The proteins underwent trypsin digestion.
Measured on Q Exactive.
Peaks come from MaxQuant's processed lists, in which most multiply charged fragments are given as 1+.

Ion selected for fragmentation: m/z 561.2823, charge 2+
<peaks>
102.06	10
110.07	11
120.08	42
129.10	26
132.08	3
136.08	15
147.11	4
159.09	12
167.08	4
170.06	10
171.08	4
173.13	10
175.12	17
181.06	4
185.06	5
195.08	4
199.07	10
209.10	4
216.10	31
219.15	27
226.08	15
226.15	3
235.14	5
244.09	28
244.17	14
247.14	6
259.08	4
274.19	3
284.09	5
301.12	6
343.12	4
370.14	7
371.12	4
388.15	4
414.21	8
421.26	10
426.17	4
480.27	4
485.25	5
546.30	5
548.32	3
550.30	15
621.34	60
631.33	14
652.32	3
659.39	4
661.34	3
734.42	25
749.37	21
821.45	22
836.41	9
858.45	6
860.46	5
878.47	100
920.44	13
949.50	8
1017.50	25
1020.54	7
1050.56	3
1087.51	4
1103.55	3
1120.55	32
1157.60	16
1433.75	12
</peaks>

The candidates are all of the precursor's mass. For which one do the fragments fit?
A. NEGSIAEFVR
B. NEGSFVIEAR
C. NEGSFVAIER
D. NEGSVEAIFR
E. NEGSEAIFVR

NEGSIAEFVR, labeled A.

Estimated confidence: 0.99
Labelled peaks:
ion	m/z
y1	175.12
y2	274.19
y3	421.26
y4	550.30
y5	621.34
y6	734.42
y7	821.45
y8	878.47
b2	244.09
b3	301.12
b4	388.15
y8-18	860.46
b2-18	226.08
b3-17	284.09
b4-18	370.14
b4-17	371.12
a2	216.10
internal FV-28	219.15
internal FV	247.14
immonium E	102.06
immonium F	120.08